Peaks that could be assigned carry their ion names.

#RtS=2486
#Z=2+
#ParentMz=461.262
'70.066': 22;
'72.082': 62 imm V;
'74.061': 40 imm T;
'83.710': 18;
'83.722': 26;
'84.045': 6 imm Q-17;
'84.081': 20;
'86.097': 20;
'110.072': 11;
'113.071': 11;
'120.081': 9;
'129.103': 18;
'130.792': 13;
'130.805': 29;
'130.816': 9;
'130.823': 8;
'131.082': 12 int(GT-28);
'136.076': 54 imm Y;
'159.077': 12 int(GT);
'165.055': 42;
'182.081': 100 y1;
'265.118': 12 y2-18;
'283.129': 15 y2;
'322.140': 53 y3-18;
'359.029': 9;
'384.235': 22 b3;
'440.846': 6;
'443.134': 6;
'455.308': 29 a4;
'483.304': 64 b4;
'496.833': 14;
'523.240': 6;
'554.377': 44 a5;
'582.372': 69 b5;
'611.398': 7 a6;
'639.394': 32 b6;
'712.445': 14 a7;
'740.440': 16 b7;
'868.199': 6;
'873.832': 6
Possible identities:
- RVQVVGTY | 0.99
Modified residues: none; Share of listed intensity explained: 68%; Bond coverage: 5 of 7; Protein: DNA replication licensing factor MCM3 (MCM3, P25205); Location: 234-241; Organism: Homo sapiens; Neutral mass: 920.509 Da

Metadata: The sample material stems from Homo sapiens. Sample conditions: material: leukemic blasts; clinical group: acute myeloid leukemia; extract: MHC class I peptides. The peptides were measured without protease digestion. These spectra were measured on Q Exactive HF.